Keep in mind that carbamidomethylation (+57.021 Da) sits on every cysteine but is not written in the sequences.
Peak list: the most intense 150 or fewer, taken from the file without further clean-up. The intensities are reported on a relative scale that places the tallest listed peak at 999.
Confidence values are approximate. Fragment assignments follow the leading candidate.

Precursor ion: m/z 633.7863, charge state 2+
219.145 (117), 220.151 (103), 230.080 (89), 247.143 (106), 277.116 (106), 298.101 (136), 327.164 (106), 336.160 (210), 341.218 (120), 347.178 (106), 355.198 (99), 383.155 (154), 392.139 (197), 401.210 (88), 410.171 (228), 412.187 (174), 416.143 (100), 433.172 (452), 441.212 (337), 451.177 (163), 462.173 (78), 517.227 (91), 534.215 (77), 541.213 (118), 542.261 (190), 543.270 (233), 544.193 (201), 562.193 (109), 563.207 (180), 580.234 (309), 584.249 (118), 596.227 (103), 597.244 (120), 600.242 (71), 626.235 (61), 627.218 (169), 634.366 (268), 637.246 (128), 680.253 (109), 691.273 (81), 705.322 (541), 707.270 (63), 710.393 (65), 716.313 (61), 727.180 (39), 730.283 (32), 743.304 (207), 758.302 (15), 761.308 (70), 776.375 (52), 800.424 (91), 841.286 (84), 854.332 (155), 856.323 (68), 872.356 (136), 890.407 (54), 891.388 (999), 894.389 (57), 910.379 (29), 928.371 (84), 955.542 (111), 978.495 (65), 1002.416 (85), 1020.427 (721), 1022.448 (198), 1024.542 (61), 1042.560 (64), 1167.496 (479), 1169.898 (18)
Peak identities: 219.145 [a2]; 247.143 [b2]; 441.212 [y3]; 451.177 [internal DAYT]; 542.261 [y4]; 584.249 [y9++]; 705.322 [y5]; 891.388 [y7]; 1002.416 [y8-H2O]; 1020.427 [y8]; 1167.496 [y9]
Candidates:
#1 VFEDAYTYMK [99%]
Modified residues: none
Chemical formula: C59H83N11O18S
Calculated monoisotopic mass: 1265.5638 Da
Precursor mass error: -4.6 ppm
Explained intensity: 36%
Backbone bonds with an ion: 6 of 9
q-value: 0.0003
Protein match: Dynein axonemal heavy chain 8 (Dnah8, Q91XQ0)
Species: Mus musculus
Precursor neutral mass: 1265.558 Da
Order taken from the database: D4-A5, Y8-K10

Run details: In terms of species, the sample is from Mus musculus. Experimental condition: material: sperm from caudal epididymis; time: 8 weeks old; multiplexed genotypes: Tmem232 knockout and wild type. Protease: trypsin. The data come from timsTOF Pro. Processing: isotope clusters collapsed and converted to charge 1; other peaks left as measured.